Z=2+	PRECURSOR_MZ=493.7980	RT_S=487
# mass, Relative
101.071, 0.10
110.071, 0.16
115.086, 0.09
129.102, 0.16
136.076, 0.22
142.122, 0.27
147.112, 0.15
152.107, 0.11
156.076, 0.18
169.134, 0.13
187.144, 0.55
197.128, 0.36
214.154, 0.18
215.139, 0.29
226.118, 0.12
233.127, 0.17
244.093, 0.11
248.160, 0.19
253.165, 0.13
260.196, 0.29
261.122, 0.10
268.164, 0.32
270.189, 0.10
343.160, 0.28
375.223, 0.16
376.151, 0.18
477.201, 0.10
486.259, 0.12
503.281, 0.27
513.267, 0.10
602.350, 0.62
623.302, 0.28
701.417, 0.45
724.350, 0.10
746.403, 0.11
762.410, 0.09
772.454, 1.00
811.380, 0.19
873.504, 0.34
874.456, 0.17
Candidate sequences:
1. LTAVVQDLK: secure
Matched intensity: 62%; Bonds covered: 8 of 8; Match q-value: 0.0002; Measured neutral mass: 985.581 Da; Order taken from the database: none
Marked peaks: 772.454 [y7] | 602.350 [y5] | 187.144 [a2] | 701.417 [y6] | 197.128 [b2-H2O] | 873.504 [y8] | 268.164 [b3-H2O] | 215.139 [b2] | 260.196 [y2] | 343.160 [int. VQD] | 503.281 [y4] | 129.102 [y1-H2O] | 375.223 [y3] | 147.112 [y1] | 486.259 [y4-NH3] | 244.093 [int. QD] | 101.071 [immonium Q]

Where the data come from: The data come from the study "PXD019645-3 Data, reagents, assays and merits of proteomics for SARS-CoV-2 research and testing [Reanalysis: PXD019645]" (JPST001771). Sample details: material: cells. The proteins underwent trypsin digestion. Mass spectrometer used: Orbitrap Fusion Lumos.